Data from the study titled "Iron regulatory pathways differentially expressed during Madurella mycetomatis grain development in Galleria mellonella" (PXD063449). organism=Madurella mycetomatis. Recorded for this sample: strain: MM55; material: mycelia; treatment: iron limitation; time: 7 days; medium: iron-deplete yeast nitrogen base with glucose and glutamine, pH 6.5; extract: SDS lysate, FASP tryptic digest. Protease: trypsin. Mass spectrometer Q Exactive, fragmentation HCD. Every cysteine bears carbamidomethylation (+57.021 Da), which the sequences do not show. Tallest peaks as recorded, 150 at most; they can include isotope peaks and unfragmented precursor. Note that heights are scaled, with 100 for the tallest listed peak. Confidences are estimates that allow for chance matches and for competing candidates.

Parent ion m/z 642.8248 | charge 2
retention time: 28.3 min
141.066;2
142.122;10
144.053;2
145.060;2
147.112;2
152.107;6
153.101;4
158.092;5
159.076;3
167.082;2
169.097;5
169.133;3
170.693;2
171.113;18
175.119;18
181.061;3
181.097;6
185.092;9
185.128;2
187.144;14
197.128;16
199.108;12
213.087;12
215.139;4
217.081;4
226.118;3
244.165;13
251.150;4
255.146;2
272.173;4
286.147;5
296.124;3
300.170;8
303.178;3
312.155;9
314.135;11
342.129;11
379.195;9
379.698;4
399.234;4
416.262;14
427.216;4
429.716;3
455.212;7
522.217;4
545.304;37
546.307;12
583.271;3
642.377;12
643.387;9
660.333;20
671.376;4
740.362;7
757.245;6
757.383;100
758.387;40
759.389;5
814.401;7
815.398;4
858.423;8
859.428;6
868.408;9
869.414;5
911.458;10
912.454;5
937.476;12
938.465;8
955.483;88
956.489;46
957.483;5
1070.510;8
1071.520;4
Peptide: LTDPTPDELQR
ID confidence: 0.99
Calculated mass: 1283.6357 Da
Error: -0.5 ppm
Backbone bonds with an ion: 9 of 10
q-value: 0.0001
Source protein: Class E vacuolar protein-sorting machinery protein HSE1 (MMYC01_210049, A0A175VNY3)
Protein positions: 279-289
Order not shown by the fragments: L1-T2
Annotated peaks:
mz,ion
757.383,y6
955.483,y8
956.489,y8 M+1
758.387,y6 M+1
545.304,y4
660.333,y5
175.119,y1
171.113,int(PT-CO)
197.128,b2-H2O
416.262,y3
187.144,a2
213.087,int(DP)
937.476,y8-H2O
546.307,y4 M+1
199.108,int(PT)
314.135,int(TDP)
342.129,int(PDE)
379.195,y6++
312.155,b3-H2O
185.092,int(DP-CO)
858.423,y7
938.465,y8-NH3
1070.510,y9
740.362,y6-NH3
455.212,int(PDEL)
859.428,y7 M+1
181.097,int(PT-H2O)
759.389,y6 M+2
158.092,y1-NH3
286.147,y2-NH3
379.698,y6++ M+1
215.139,b2
217.081,int(TD)
1071.520,y9 M+1
399.234,y3-NH3
427.216,b4
303.178,y2
583.271,int(PDELQ)
429.716,y7++
296.124,int(TDP-H2O)